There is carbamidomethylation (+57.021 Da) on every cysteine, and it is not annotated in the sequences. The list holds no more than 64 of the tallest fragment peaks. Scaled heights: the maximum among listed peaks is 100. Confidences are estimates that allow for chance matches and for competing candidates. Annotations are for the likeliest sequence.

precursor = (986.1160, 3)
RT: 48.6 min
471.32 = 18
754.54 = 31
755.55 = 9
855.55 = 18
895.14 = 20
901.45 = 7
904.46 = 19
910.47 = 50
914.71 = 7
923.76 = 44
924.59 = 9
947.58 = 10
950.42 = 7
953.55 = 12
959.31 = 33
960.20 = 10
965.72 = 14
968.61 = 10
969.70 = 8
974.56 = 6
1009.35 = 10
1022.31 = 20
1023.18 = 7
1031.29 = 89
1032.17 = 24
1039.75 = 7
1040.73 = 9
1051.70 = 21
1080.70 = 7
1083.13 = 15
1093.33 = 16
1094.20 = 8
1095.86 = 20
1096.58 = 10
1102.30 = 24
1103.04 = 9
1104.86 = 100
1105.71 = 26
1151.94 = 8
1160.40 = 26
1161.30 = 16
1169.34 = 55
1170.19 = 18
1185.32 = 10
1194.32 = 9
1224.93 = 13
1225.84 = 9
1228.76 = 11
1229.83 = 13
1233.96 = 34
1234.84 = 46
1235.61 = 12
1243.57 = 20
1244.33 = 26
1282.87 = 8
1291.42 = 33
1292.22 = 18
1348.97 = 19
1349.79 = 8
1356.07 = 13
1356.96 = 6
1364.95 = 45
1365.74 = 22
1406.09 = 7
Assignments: y4 = 471.32, y7 = 754.54, y8 = 855.55, y9 = 968.61, y10 = 1039.75, y18^2 = 923.76, y21^2 = 1031.29, y22^2 = 1104.86, y23^2 = 1169.34, y24^2 = 1233.96, y25^2 = 1291.42, y26^2 = 1364.95, b17^2 = 895.14, b20^2 = 1051.70, b21^2 = 1102.30, b23^2 = 1194.32, b24^2 = 1243.57, b26^2 = 1348.97, b27^2 = 1406.09, y18-H2O^2 = 914.71, b24-H2O^2 = 1234.84, y19^2 or b18^2 = 959.31, y7 isotope = 755.55
Possible peptides:
  VEFDEEFSGAPVEGAGEEALTPSVPINK + a calcium ion in place of two protons (+37.947 Da) (site open) (about even)
Observed mass: 2955.326 Da

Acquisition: The biological material was derived from Homo sapiens. Recorded for this sample: strain: HEK293 (protein source); material: recombinant deubiquitinated TOP2B protein, gel band; method: nano C18 LC-MS/MS, LTQ-Orbitrap Velos Pro, CID top-10. The proteins underwent trypsin digestion. The fragments were produced by CID. Fragment m/z values are accurate only to about 0.5.